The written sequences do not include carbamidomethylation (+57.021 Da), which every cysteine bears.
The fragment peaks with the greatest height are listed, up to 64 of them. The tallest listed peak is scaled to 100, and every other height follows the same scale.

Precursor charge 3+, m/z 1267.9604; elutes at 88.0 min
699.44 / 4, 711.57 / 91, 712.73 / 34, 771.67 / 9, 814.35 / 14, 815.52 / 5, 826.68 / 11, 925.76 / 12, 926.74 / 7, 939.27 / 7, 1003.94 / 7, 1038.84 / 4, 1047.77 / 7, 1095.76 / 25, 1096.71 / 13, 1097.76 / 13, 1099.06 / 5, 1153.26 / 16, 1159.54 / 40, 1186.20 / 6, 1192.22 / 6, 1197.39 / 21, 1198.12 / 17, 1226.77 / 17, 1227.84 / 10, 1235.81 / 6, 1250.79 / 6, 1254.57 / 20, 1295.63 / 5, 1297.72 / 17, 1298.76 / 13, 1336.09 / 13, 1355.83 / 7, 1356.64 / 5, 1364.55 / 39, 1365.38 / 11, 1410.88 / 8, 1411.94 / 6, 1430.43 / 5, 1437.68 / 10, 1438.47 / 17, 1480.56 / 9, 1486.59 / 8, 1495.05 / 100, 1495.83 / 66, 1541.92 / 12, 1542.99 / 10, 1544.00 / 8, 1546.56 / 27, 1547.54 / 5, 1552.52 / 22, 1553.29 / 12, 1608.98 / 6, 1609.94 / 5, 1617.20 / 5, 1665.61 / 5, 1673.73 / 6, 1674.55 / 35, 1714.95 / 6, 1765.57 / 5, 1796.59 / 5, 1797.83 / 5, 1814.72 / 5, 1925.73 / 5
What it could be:
#1 VLDKNEDNFGYNAQTSEYGDMIAMGIVDPLKVVR (0.99)
Share of listed intensity explained: 63%
Bonds covered: 18 of 33
Peak labels: 699.44 b6; 711.57 y6; 712.73 y6 isotope; 771.67 y14 2+; 814.35 b7; 815.52 b7 isotope; 826.68 y7; 925.76 y8; 926.74 y8 isotope; 939.27 y17 2+; 1038.84 y9; 1095.76 y10; 1096.71 y10 isotope; 1197.39 y22 2+ or y32 3+; 1226.77 y11; 1227.84 y11 isotope; 1254.57 y23 2+; 1295.63 b11; 1297.72 y12; 1298.76 y12 isotope; 1336.09 y24 2+; 1364.55 y25 2+; 1410.88 y13; 1411.94 y13 isotope; 1437.68 y26 2+; 1480.56 b13; 1495.05 y27 2+; 1541.92 y14; 1542.99 y14 isotope; 1546.56 b28 2+; 1552.52 y28 2+; 1673.73 y30 2+

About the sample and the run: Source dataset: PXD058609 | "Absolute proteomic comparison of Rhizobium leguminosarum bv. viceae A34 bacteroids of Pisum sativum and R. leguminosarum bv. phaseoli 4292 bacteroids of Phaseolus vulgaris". Sample conditions: material: root nodule bacteroids. The digest was prepared with trypsin. Peptides were fragmented with CID and the spectra were recorded on LTQ Orbitrap. Fragment m/z values are accurate only to about 0.5.